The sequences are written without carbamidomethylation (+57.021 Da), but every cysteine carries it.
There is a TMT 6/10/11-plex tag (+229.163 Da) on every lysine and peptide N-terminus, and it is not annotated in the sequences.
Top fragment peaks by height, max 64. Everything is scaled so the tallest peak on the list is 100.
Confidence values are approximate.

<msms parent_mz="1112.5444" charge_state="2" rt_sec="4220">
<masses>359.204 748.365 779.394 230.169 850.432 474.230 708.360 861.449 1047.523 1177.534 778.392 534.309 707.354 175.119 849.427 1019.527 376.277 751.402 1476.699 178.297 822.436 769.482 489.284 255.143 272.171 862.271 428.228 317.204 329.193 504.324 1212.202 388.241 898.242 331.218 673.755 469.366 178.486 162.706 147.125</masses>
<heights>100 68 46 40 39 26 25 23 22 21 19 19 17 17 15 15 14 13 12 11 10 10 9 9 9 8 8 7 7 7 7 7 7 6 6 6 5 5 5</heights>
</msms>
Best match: SATSGDIWPGLSAYDN[+0.9840]SPR
Chance of being right: 90%
Modified residues: deamidation on N16; Error: +4.3 ppm; Intensity explained: 55%; Bond coverage: 10 of 18; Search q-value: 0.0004
Peak labels:
* 175.119 = y(1)+
* 230.169 = tag ion
* 255.143 = y(2)-NH3+
* 272.171 = y(2)+
* 317.204 = b(1)+
* 359.204 = y(3)+
* 388.241 = b(2)+
* 474.230 = y(4)+
* 489.284 = b(3)+
* 748.365 = b(6)+
* 861.449 = b(7)+
* 1019.527 = a(8)+
* 1047.523 = b(8)+
* 1177.534 = y(11)+
* 1476.699 = y(13)+

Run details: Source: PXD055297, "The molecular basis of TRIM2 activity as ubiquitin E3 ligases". The study covers Homo sapiens and Mus musculus. Sample details: method: TMT isobaric labelling, high pH reversed-phase fractionation, nanoLC-MS/MS DDA; fraction: fraction 10. Protease for the digest: trypsin. The data were collected using HCD fragmentation.